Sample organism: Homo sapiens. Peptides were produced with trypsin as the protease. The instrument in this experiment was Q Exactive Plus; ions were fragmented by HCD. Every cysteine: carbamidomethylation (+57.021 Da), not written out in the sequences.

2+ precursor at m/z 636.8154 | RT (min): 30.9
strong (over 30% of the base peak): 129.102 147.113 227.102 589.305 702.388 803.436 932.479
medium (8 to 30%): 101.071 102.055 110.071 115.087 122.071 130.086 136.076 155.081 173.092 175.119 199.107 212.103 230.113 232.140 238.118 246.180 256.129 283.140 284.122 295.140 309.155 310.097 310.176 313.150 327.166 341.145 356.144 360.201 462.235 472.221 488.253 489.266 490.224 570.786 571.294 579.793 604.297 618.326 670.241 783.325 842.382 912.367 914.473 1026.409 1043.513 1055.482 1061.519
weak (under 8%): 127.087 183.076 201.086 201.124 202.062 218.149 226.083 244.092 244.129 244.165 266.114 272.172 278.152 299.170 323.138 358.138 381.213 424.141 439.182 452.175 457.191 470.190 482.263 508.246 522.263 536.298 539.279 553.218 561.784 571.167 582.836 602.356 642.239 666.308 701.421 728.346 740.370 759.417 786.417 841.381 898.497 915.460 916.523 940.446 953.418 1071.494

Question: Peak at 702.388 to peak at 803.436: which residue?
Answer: A difference of 101.048 is observed; it matches threonine (T), residue mass 101.048.

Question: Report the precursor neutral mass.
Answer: 1271.616 Da [(m/z − 1.00728) × 2].

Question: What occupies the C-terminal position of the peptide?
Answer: Arginine (R)

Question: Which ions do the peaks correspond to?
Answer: y1 +R 175.119, y2 +G 232.140, y3 +Q 360.201, y4 +Q 488.253, y5 +T 589.305, y6 +I 702.388, y7 +T 803.436, y8 +E 932.479, y9 +E 1061.519, y10^2 +P 579.793, b3 +GGP 212.103, b4 +E 341.145, b5 +E 470.190, y5-18 571.294, y7-17 786.417, y8-18 914.473, y8-17 915.460, y9-18 1043.513, y9-18^2 522.263, y10-18^2 570.786, b4-18 323.138, b5-18 452.175, b7-18 666.308, a4 313.150, internal GPE-18 266.114, internal GPE 284.122, internal PEE 356.144, internal PEET 457.191, immonium Q 101.071, immonium E 102.055

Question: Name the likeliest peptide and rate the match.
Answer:
1. GGPEETITQQGR: almost certain, 99%

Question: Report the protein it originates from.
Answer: Specifically androgen-regulated gene protein (SARG, Q9BW04), residues 95 to 106.

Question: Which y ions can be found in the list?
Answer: y1, y2, y3, y4, y5, y6, y7, y8, y9 and y10.

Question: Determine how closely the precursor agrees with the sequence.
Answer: We calculate m/z 636.8126, so the error is +4.4 ppm.